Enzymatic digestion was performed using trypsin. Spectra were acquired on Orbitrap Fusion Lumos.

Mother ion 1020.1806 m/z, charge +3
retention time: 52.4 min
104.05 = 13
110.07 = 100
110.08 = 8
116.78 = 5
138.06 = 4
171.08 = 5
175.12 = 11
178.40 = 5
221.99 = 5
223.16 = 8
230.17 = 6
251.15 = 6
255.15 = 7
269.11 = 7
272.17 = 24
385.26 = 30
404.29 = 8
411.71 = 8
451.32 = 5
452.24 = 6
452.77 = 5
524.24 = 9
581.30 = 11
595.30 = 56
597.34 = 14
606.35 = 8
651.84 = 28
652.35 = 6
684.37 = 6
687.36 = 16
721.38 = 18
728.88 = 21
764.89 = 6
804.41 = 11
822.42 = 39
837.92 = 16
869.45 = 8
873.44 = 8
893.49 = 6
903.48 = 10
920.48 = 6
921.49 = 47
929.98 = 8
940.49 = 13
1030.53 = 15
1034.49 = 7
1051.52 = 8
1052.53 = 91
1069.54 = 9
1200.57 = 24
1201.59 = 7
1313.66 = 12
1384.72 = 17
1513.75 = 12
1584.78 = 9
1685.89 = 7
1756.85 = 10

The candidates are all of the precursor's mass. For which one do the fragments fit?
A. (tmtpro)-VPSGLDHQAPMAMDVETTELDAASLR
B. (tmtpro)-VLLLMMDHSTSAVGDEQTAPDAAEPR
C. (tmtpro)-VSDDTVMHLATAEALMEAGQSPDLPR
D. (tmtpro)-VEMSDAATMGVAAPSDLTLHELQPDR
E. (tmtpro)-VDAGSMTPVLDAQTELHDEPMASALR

It is C, (tmtpro)-VSDDTVMHLATAEALMEAGQSPDLPR.

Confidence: 99%
Peaks accounted for:
  104.05 imm M
  110.07 imm H
  175.12 y1
  223.16 int(HL-CO)
  251.15 int(HL)
  255.15 y2-NH3
  269.11 int(MH)
  272.17 y2
  385.26 y3
  404.29 b1
  595.30 b8²⁺
  597.34 y5
  606.35 b3
  651.84 b9²⁺
  684.37 y6
  687.36 b10²⁺
  721.38 b4
  728.88 b11-H2O²⁺
  804.41 b5-H2O
  822.42 b5
  837.92 b13²⁺
  869.45 y8
  873.44 b14²⁺
  893.49 a6
  903.48 b6-H2O
  921.49 b6
  929.98 b15²⁺
  940.49 y9
  1051.52 y10-H2O
  1052.53 b7
  1069.54 y10
  1200.57 y11
  1313.66 y12
  1513.75 y14
  1584.78 y15
  1756.85 y17